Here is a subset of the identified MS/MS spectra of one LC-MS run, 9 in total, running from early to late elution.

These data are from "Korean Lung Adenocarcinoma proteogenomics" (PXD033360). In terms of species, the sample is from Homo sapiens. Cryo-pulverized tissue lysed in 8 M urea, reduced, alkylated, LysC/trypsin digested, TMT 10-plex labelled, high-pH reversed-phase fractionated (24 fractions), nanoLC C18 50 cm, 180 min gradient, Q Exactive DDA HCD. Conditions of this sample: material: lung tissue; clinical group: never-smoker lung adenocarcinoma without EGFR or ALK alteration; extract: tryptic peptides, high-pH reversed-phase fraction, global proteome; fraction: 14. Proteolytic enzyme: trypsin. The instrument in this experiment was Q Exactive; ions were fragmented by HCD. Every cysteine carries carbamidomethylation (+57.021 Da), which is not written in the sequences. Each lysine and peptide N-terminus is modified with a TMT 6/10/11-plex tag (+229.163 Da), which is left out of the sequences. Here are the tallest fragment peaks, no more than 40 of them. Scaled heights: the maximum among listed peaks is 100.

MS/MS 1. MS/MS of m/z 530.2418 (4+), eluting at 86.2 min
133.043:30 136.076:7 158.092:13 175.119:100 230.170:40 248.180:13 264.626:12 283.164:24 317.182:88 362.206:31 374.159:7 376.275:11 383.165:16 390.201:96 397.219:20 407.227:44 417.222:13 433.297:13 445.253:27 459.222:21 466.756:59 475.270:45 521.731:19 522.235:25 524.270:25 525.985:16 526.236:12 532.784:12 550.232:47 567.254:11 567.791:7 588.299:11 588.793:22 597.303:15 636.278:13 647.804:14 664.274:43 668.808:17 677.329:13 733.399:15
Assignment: CCNTCEDVREAYRR (99%)
Mods: only the fixed ones
Annotation: imm C(cam) 133.043 | imm Y 136.076 | y1-NH3 158.092 | y1 175.119 | whole tag 230.170 | y4++ 283.164 | y7+++ 317.182 | a1 362.206 | b1 390.201 | y6-NH3++ 417.222 | y7-NH3++ 466.756 | y7++ 475.270 | a2 522.235 | y8-NH3++ 524.270 | prec-NH3++++ 525.985 | prec-NH3++++ iso1 526.236 | y8++ 532.784 | b2 550.232 | y9-H2O++ 588.299 | y9-NH3++ 588.793 | y9++ 597.303 | a3 636.278 | b3 664.274 | y10-NH3++ 668.808

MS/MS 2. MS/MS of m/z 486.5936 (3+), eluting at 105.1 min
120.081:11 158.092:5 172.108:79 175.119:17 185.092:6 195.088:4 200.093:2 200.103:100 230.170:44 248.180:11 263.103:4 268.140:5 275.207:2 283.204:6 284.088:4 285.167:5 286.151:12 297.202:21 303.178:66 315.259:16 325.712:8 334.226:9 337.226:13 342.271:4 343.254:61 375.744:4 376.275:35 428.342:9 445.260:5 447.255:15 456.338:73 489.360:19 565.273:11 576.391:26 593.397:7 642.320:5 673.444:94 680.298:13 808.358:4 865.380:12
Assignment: IIHGQDFDQR (99%)
Mods: only the fixed ones
Annotation: imm F 120.081 | y1-NH3 158.092 | y1 175.119 | internal HG 195.088 | whole tag 230.170 | internal DF 263.103 | y2-H2O 285.167 | y2-NH3 286.151 | b3++ 297.202 | y2 303.178 | a1 315.259 | b4++ 325.712 | b1 343.254 | a2 428.342 | b6++ 447.255 | b2 456.338 | y4 565.273 | b3 593.397 | y5 680.298 | y6 808.358 | y7 865.380

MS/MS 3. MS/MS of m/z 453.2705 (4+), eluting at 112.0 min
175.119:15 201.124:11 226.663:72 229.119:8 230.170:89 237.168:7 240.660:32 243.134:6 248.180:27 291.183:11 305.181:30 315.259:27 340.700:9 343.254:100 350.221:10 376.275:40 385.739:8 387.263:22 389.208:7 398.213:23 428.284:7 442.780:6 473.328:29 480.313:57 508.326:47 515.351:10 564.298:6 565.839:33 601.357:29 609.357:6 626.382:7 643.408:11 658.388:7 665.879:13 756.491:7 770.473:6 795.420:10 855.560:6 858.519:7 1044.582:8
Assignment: LHEADLELQRK (99%)
Mods: only the fixed ones
Annotation: internal DL-CO 201.124 | internal DL 229.119 | whole tag 230.170 | b2++ 240.660 | internal LE 243.134 | b3++ 305.181 | a1 315.259 | b4++ 340.700 | b1 343.254 | y1 376.275 | y4++ 387.263 | b5-H2O++ 389.208 | b5++ 398.213 | y5-H2O++ 442.780 | b2 480.313 | y6++ 508.326 | y2-NH3 515.351 | y7++ 565.839 | y8++ 601.357 | b3 609.357 | y3-NH3 643.408 | y9++ 665.879 | y4-NH3 756.491 | b5 795.420

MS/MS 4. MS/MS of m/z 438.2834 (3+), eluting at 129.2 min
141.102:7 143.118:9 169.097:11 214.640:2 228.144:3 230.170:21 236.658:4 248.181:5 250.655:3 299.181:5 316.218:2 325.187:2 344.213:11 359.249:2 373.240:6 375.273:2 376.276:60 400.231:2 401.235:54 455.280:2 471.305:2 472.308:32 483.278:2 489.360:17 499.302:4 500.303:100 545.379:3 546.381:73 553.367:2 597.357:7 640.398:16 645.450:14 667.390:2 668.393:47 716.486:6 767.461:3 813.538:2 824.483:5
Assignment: NGVPAVGLK (99%)
Mods: only the fixed ones
Annotation: internal PA-CO 141.102 | internal PA 169.097 | whole tag 230.170 | a1 316.218 | internal GVPA 325.187 | b1 344.213 | y1-NH3 359.249 | a2 373.240 | y1 376.276 | b2 401.235 | a3 472.308 | b3-NH3 483.278 | y2 489.360 | b3 500.303 | y3 546.381 | b4 597.357 | a5 640.398 | y4 645.450 | b5 668.393 | y5 716.486 | b6 767.461 | y6 813.538 | b7 824.483

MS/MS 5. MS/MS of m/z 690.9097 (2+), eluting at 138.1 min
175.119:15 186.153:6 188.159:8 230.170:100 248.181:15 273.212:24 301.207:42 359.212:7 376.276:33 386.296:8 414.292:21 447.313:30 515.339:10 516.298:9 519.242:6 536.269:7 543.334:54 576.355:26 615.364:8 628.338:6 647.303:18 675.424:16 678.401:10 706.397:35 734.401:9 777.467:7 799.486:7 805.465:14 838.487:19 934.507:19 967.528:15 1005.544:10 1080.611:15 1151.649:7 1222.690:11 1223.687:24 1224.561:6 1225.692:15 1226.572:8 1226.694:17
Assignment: ALEYVEAK (99%)
Mods: only the fixed ones
Annotation: whole tag 230.170 | a1 273.212 | b1 301.207 | y1 376.276 | a2 386.296 | b2 414.292 | y2 447.313 | a3 515.339 | b3 543.334 | y3 576.355 | y4 675.424 | a4 678.401 | b4 706.397 | a5 777.467 | b5 805.465 | y5 838.487 | b6 934.507 | y6 967.528 | b7 1005.544 | y7 1080.611

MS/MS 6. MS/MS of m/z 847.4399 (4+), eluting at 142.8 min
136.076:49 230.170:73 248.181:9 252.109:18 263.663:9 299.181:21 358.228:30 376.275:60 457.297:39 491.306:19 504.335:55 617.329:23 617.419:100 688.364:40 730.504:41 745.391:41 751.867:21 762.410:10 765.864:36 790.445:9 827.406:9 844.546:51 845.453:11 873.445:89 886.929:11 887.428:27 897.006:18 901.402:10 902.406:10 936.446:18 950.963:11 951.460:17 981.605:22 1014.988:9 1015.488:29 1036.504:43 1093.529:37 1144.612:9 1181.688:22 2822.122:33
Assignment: QVCAGQYGPGM[Oxidation]AELEQQIAEHNILQK (98%)
Mods: oxidation on M11
Annotation: imm Y 136.076 | whole tag 230.170 | internal HN 252.109 | b1 358.228 | y1 376.275 | b2 457.297 | y6++ 491.306 | y2 504.335 | b3 617.329 | y3 617.419 | b4 688.364 | y4 730.504 | b5 745.391 | y5 844.546 | a6 845.453 | b6 873.445 | y13++ 897.006 | y6 981.605 | b7 1036.504 | b8 1093.529 | y8 1181.688

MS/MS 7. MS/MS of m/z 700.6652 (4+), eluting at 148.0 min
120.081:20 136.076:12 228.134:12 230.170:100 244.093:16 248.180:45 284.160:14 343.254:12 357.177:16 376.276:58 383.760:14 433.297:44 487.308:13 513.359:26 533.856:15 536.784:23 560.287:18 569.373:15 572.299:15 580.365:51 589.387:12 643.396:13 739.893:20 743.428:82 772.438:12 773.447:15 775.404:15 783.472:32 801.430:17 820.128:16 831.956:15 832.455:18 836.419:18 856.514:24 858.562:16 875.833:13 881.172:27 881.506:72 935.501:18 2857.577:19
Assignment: IAVPRNPEENEAIASFVKK (90%)
Mods: only the fixed ones
Annotation: imm F 120.081 | whole tag 230.170 | b1 343.254 | y1 376.276 | b5++ 383.760 | b3 513.359 | y5++ 533.856 | y6++ 569.373 | b11++ 739.893 | b12++ 775.404 | b13++ 831.956 | b13++ iso1 832.455

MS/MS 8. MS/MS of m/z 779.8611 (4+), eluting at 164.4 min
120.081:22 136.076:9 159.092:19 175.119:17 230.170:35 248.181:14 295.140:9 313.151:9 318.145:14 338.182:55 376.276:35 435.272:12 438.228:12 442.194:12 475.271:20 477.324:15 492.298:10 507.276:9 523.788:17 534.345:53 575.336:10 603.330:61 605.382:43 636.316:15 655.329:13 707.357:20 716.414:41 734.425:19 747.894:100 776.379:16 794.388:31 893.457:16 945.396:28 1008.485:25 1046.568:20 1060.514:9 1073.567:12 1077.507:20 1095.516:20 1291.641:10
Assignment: SSAQLLEDWGM[Oxidation]EDIDHVFSEEDYR (90%)
Mods: oxidation on M11
Annotation: imm F 120.081 | imm Y 136.076 | imm W 159.092 | y1 175.119 | whole tag 230.170 | y2 338.182 | b3 475.271 | a4 575.336 | b4 603.330 | b5 716.414 | y7 945.396 | b8 1073.567 | b17-H2O++ 1077.507

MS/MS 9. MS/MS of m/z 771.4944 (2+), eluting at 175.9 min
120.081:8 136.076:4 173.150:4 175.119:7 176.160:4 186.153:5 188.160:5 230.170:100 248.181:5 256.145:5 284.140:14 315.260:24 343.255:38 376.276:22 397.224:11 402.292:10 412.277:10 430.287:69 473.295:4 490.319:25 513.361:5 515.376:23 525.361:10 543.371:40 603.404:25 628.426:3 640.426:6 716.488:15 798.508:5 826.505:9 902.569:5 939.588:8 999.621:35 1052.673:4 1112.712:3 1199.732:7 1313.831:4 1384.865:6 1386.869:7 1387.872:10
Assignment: LSLPWLLNK (99%)
Mods: only the fixed ones
Annotation: whole tag 230.170 | internal PW-CO 256.145 | internal PW 284.140 | a1 315.260 | b1 343.255 | y1 376.276 | internal LPW 397.224 | a2 402.292 | b2-H2O 412.277 | b2 430.287 | y2-NH3 473.295 | y2 490.319 | a3 515.376 | b3-H2O 525.361 | b3 543.371 | y3 603.404 | b4 640.426 | y4 716.488 | a5 798.508 | b5 826.505 | y5 902.569 | b6 939.588 | y6 999.621 | b7 1052.673 | y7 1112.712 | y8 1199.732